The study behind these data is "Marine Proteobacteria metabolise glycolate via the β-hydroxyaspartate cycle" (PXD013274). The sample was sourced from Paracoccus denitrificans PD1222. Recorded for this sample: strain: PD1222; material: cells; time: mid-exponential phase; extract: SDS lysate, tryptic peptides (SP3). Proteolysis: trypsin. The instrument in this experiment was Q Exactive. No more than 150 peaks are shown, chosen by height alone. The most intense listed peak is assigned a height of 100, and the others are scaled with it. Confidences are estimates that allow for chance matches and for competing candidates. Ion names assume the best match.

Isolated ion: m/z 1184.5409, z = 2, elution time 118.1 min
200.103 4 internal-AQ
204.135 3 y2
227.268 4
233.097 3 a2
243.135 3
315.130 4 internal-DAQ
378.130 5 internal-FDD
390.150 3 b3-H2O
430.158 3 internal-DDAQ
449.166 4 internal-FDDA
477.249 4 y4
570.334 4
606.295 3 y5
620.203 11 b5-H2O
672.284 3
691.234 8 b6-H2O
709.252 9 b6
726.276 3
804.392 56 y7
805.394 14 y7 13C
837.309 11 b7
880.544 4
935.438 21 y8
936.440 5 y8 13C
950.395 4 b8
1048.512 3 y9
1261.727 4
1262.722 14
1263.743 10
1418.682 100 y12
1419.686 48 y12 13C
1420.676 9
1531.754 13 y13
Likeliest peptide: EMFDDAQIPSWIMPTEC(+57.02)IGK 0.90
Modified residues: carbamidomethylation on C17
Elemental formula: C104H158N24O33S3
Bonds covered: 9 of 19
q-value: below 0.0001
From protein: Periplasmic binding protein (Pden_1362, A1B1R9)
Protein's organism: Paracoccus denitrificans
Order not fixed by the main ion series: E1-A6, P9-W11, P14-T15, C17-I18, G19-K20